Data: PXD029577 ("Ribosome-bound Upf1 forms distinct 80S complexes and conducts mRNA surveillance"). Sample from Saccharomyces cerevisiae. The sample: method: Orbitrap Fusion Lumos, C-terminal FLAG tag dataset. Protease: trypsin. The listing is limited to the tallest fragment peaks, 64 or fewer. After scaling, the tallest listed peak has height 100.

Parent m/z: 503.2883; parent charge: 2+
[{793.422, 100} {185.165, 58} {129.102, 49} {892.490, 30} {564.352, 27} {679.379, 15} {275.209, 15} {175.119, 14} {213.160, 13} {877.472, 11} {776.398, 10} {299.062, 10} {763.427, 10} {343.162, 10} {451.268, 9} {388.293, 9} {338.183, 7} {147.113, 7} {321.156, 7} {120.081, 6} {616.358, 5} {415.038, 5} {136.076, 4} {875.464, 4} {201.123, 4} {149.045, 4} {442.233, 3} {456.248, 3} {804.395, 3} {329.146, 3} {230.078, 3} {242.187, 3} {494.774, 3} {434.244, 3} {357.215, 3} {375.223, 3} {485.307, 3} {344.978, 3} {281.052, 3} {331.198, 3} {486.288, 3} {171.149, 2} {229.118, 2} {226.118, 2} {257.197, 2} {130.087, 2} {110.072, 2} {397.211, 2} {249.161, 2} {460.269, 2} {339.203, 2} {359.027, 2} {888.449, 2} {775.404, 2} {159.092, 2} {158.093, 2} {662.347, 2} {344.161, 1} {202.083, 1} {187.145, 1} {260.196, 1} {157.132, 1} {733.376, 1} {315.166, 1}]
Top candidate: IVNDLIYR
Match confidence: very high
Next best: n/a
Modifications: none; Molecular formula: C46H76N12O13; Precursor error: -3.4 ppm; Share of listed intensity explained: 65%; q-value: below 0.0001; Source protein: Coatomer subunit gamma (SEC21, P32074); Position in protein: 249-256; Organism: Saccharomyces cerevisiae; Order not shown by the fragments: none
Ions assigned:
[{793.422, 100} [y6] {185.165, 58} [a2] {129.102, 49} [none] {892.490, 30} [y7] {564.352, 27} [y4] {679.379, 15} [y5] {275.209, 15} [none] {175.119, 14} [y1] {213.160, 13} [b2] {877.472, 11} [none] {776.398, 10} [y6-NH3] {299.062, 10} [none] {763.427, 10} [none] {343.162, 10} [int(NDL)] {451.268, 9} [y3] {388.293, 9} [none] {338.183, 7} [y2] {147.113, 7} [none] {321.156, 7} [y2-NH3] {120.081, 6} [none] {616.358, 5} [none] {415.038, 5} [none] {136.076, 4} [imm(Y)] {875.464, 4} [y7-NH3] {201.123, 4} [int(DL-CO)] {149.045, 4} [none] {442.233, 3} [b4] {456.248, 3} [int(NDLI)] {804.395, 3} [none] {329.146, 3} [int(VND)] {230.078, 3} [int(ND)] {242.187, 3} [none] {494.774, 3} [precursor-NH3++] {434.244, 3} [y3-NH3] {357.215, 3} [none] {375.223, 3} [none] {485.307, 3} [none] {344.978, 3} [none] {281.052, 3} [none] {331.198, 3} [none] {486.288, 3} [none] {171.149, 2} [none] {229.118, 2} [int(DL)] {226.118, 2} [none] {257.197, 2} [none] {130.087, 2} [none] {110.072, 2} [none] {397.211, 2} [y6++] {249.161, 2} [none] {460.269, 2} [none] {339.203, 2} [none] {359.027, 2} [none] {888.449, 2} [none] {775.404, 2} [y6-H2O] {159.092, 2} [none] {158.093, 2} [y1-NH3] {662.347, 2} [y5-NH3] {344.161, 1} [none] {202.083, 1} [int(ND-CO)] {187.145, 1} [none] {260.196, 1} [none] {157.132, 1} [none] {733.376, 1} [none] {315.166, 1} [none]]